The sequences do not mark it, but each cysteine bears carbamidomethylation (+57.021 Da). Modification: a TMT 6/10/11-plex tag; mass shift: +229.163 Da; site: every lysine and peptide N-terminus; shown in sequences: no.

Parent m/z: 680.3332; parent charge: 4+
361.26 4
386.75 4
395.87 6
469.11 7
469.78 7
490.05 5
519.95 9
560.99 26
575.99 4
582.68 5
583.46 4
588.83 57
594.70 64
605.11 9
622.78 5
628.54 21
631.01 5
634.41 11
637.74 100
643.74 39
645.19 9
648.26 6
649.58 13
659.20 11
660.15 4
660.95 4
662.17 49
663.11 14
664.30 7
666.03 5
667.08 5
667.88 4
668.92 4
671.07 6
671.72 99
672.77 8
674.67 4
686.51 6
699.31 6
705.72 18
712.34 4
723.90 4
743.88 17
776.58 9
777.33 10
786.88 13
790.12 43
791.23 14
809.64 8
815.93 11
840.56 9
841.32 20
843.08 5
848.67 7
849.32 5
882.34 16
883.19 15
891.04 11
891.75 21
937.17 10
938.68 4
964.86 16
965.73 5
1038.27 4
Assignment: SLFPGHPHSAYEQTFQGDESVR - confident, 99%
Theoretical neutral mass: 2717.3037 Da | Precursor mass error: +0.0 ppm | Matched intensity: 43% | Cleavages seen: 9 of 21 | Neutral mass: 2717.304 Da
Peaks accounted for:
594.70,b_14+++
662.17,y_6
790.12,y_7
643.74,b_15+++
560.99,b_13+++
891.75,b_14++
841.32,b_13++
743.88,b_18+++
882.34,b_14-H2O++
964.86,b_15++
791.23,y_7 M+1
663.11,y_6 M+1
786.88,b_19+++
937.17,y_8
777.33,b_12++
645.19,y_6-NH3
605.11,y_5
648.26,y_11++
490.05,y_4
712.34,b_11++
1038.27,y_9

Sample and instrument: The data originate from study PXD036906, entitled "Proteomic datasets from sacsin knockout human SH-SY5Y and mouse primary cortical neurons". The sample comes from Mus musculus. Protease used: trypsin. Spectra were acquired by CID fragmentation. Expect fragment mass errors of up to 0.5 m/z.